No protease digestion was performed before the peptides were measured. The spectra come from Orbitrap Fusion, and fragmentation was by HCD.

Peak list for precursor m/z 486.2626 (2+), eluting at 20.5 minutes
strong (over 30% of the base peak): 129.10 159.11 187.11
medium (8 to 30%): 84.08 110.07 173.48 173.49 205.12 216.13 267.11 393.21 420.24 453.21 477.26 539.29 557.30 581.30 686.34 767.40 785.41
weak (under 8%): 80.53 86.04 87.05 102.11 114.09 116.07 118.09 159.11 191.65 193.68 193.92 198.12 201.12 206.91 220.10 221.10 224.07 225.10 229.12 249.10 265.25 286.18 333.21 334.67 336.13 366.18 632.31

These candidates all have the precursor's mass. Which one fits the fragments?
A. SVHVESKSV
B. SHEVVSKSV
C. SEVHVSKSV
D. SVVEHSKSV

Answer D: SVVEHSKSV. Matched b and y ions per candidate: 8 for A, 7 for B, 6 for C and 11 for D.

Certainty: high, 99%
Assignments:
* 84.08 = K-NH3 immonium
* 110.07 = H immonium
* 118.09 = y1+
* 159.11 = a2+
* 187.11 = b2+
* 198.12 = internal-SK-H2O
* 201.12 = internal-VE-CO
* 205.12 = y2+
* 216.13 = internal-SK
* 225.10 = internal-HS
* 229.12 = internal-VE
* 249.10 = internal-EH-H2O
* 267.11 = internal-EH
* 286.18 = b3+
* 333.21 = y3+
* 334.67 = y6-H2O++
* 366.18 = internal-VEH
* 393.21 = y7++
* 420.24 = y4+
* 453.21 = internal-VEHS
* 477.26 = parent-H2O++
* 539.29 = y5-H2O+
* 557.30 = y5+
* 686.34 = y6+
* 767.40 = b7+
* 785.41 = y7+